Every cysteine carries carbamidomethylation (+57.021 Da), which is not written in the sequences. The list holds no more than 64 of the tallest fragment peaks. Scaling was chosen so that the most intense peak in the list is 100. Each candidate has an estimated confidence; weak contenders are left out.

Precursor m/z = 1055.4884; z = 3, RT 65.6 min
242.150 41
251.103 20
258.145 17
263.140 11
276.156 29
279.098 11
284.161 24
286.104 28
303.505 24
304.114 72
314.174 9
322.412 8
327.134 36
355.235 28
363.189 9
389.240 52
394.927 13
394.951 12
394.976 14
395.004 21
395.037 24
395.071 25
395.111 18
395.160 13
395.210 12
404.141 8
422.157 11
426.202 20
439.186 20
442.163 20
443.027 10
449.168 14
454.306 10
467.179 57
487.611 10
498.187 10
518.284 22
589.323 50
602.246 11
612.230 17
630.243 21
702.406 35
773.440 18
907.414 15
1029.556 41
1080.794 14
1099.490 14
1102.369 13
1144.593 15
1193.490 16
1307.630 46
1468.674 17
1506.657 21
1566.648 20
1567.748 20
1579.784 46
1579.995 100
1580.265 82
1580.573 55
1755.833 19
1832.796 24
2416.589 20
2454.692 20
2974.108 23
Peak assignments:
y2-H2O+ 258.15
y2+ 276.16
b3-H2O+ 286.10
b3+ 304.11
int(LAE) 314.17
y3+ 389.24
int(YYV) 426.20
a4+ 439.19
int(DYY) 442.16
b4-H2O+ 449.17
b4+ 467.18
y4+ 518.28
y5+ 589.32
a5+ 602.25
b5-H2O+ 612.23
b5+ 630.24
y6+ 702.41
y7+ 773.44
y10+ 1029.56
y11+ 1144.59
Best hit: STDYYVLTYDEGNRDEVDANAALAELEK (fairly confident)
Modified residues: none | Formula: C136H206N34O53 | Mass error: -1.1 ppm | Share of listed intensity explained: 36% | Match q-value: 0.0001 | Protein: Cytoplasmic dynein intermediate chain 2, (Dhic-2), putative (A0A3Q0KTS9) | Protein positions: 126-153 | Measured neutral mass: 3163.443 Da | Residues whose order the peaks leave open: S1-D3, V6-V17, A19-A21, E27-K28

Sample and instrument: The biological source of the sample is Schistosoma mansoni. The sample: material: esophageal fragment; time: adult, 45 days after mouse infection. Proteolytic enzyme: trypsin.